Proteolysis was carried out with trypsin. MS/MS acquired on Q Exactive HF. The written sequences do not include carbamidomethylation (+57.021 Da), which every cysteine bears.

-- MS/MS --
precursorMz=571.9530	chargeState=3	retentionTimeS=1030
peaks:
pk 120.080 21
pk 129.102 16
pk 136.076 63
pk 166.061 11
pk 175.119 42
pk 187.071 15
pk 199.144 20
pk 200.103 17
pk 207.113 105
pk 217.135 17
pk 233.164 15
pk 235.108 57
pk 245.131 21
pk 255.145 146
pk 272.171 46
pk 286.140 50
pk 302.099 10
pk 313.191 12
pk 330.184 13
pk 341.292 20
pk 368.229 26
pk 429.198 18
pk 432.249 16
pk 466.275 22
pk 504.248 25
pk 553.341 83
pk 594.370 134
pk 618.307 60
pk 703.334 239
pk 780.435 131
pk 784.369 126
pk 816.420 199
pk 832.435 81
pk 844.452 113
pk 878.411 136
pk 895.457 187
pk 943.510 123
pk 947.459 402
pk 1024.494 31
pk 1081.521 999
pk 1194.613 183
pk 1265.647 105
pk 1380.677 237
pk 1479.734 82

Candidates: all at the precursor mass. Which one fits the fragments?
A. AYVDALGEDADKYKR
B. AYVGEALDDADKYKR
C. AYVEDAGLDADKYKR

Final answer: A, AYVDALGEDADKYKR. b and y ions matched to peaks: 12 for A, 9 for B and 8 for C.

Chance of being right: 0.99
Ions assigned: Y immonium at 136.076; y1 at 175.119; DA internal at 187.071; a2 at 207.113; b2 at 235.108; VDA internal at 286.140; GED internal at 302.099; y3 at 466.275; y8-NH3²⁺ at 504.248; y4 at 594.370; y6 at 780.435; y7 at 895.457; y8 at 1024.494; y9 at 1081.521; y10 at 1194.613; y11 at 1265.647; y12 at 1380.677; y13 at 1479.734